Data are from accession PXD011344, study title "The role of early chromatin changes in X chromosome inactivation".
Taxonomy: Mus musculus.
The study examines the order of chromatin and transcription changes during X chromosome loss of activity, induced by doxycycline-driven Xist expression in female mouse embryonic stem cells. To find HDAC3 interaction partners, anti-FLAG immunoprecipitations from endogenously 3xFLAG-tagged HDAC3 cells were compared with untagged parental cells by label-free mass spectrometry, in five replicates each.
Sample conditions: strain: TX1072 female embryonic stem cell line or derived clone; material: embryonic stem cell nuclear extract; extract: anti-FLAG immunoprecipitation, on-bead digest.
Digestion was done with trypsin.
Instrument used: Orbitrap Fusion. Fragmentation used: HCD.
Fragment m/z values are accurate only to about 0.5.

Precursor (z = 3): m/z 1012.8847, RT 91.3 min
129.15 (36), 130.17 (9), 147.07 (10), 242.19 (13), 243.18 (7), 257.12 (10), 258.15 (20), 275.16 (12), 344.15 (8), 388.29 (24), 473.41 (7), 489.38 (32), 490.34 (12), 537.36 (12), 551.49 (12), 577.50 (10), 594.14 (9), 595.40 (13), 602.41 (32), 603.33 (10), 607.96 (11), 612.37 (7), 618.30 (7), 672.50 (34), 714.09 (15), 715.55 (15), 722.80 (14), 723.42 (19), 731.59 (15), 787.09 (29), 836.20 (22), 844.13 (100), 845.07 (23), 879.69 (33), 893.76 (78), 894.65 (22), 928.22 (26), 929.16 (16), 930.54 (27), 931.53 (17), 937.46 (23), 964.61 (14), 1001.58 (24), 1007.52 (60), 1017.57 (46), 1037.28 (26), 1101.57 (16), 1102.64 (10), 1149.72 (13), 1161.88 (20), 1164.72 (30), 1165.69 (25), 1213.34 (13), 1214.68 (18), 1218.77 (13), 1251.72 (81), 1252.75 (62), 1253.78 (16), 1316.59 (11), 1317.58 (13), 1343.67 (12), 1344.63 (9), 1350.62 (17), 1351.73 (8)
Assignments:
y(1)-H2O: 129.15
y(1): 147.07
y(2)-H2O: 257.12
y(2)-NH3: 258.15
y(2): 275.16
y(3): 388.29
y(4): 489.38
y(4) isotope: 490.34
b(9)^2+: 551.49
b(5): 595.40
y(5): 602.41
y(5) isotope: 603.33
b(10)^2+: 607.96
b(11)^2+: 672.50
y(6): 715.55
b(6): 723.42
b(13)^2+: 787.09
b(14)^2+: 844.13
b(15)^2+: 893.76
b(16)-H2O^2+: 928.22
y(8): 930.54
y(8) isotope: 931.53
b(8): 964.61
b(17)-H2O^2+: 1001.58
y(9): 1017.57
y(18)^2+: 1037.28
b(9) or y(19)^2+: 1101.57
b(20)^2+: 1161.88
y(10): 1164.72
y(10) isotope: 1165.69
b(10): 1214.68
y(11): 1251.72
y(11) isotope: 1252.75
b(11): 1343.67
b(11) isotope: 1344.63
y(23)^2+ or y(12): 1350.62
Ranking:
1. [-17.0265]-QLLKEQLQHLETQNVSFSSQILTLQK [0.99]
Mods: cyclisation to pyroglutamate on the N-terminus
Formula: C135H222N36O43
Mass error: +1.0 ppm
Share of listed intensity explained: 69%